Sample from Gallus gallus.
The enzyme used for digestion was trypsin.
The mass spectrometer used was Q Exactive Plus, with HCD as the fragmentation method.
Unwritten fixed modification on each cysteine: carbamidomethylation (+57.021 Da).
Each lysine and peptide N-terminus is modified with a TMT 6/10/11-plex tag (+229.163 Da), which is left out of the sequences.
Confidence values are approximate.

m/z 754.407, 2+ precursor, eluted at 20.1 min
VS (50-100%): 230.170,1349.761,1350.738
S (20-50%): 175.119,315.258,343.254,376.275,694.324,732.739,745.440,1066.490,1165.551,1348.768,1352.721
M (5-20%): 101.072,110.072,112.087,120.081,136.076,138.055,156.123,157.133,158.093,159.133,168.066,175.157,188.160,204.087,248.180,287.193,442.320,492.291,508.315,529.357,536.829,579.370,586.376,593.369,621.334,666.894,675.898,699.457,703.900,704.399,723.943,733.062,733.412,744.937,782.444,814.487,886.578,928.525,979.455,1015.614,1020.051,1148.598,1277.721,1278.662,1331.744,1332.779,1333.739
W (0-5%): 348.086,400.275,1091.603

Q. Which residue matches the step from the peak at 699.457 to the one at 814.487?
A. Gap 115.030: aspartate (D), residue mass 115.027.

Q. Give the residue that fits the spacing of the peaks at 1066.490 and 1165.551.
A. The two peaks differ by 99.061; this matches valine (V), residue mass 99.068.

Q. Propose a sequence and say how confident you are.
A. LVSGIDNYGQGR
Estimated probability: 99%

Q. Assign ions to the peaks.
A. 175.119 = y1+ +R | 694.324 = y6+ | 979.455 = y9+ +GID | 1066.490 = y10+ +S | 1165.551 = y11+ +V | 343.254 = b1+ +L | 442.320 = b2+ +V | 529.357 = b3+ +S | 586.376 = b4+ +G | 699.457 = b5+ +I | 814.487 = b6+ +D | 928.525 = b7+ +N | 1091.603 = b8+ +Y | 1148.598 = b9+ +G | 158.093 = y1-NH3+ | 315.258 = a1+ | 101.072 = immonium Q | 112.087 = immonium R-NH3 | 136.076 = immonium Y | 230.170 = cleaved tag

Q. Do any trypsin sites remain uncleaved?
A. Zero.